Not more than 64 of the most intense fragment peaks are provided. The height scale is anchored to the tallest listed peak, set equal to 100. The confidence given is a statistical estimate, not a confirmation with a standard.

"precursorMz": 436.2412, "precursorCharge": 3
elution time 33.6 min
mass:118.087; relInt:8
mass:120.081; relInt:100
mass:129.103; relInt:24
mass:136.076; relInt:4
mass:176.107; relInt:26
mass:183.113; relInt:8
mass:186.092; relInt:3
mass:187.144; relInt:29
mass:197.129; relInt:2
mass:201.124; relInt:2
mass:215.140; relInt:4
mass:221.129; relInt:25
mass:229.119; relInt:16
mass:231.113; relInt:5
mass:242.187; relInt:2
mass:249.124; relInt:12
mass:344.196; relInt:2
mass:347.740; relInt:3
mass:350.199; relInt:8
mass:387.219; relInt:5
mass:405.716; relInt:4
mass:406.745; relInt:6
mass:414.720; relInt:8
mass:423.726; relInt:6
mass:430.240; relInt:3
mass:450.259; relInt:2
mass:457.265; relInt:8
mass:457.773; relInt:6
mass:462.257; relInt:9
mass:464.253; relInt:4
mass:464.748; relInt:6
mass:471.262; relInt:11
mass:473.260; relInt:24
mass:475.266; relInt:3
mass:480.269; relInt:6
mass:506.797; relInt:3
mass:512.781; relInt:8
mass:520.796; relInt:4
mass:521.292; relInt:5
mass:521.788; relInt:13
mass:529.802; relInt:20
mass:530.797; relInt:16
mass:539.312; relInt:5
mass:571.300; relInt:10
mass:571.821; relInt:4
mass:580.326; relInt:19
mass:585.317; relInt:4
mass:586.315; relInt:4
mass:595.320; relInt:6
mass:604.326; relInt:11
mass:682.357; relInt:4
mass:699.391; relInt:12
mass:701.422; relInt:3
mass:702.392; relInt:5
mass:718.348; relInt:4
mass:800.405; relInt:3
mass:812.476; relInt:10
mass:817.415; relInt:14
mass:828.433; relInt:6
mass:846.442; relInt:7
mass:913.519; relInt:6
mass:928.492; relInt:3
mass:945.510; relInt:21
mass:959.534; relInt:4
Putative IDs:
1) FTIKDRNGKEV [very high, 99%]
PTMs: none | Chemical formula: C57H95N17O18 | Mass error: -1.8 ppm | Explained intensity: 60% | Bonds covered: 7 of 10 | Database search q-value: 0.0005 | Source protein: Cold shock domain-containing protein E1 (CSDE1, O75534) | Position in protein: 231-241 | Precursor neutral mass: 1305.702 Da
Peaks accounted for:
* 118.09 = y1
* 120.08 = F immonium
* 187.14 = internal TI-28
* 197.13 = internal TI-18
* 215.14 = internal TI
* 221.13 = a2
* 229.12 = y2-18
* 231.11 = b2-18
* 242.19 = internal IK
* 249.12 = b2
* 344.20 = b3-18
* 387.22 = y10^3
* 430.24 = precursor-18^3
* 464.25 = y8-18^2
* 464.75 = y8-17^2
* 473.26 = y8^2
* 520.80 = y9-18^2
* 521.29 = y9-17^2
* 521.79 = b9-18^2
* 529.80 = y9^2
* 530.80 = b9^2
* 580.33 = y10^2
* 586.32 = b10-18^2
* 595.32 = b10^2
* 702.39 = y6
* 817.42 = y7
* 928.49 = y8-17
* 945.51 = y8

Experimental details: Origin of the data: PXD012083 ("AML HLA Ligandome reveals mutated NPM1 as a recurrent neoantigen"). Taxon: Homo sapiens. Sample details: clinical group: acute myeloid leukemia; extract: HLA-bound peptides (immunoprecipitation). No protease digestion was performed before the peptides were measured. Peptide fragmentation: HCD.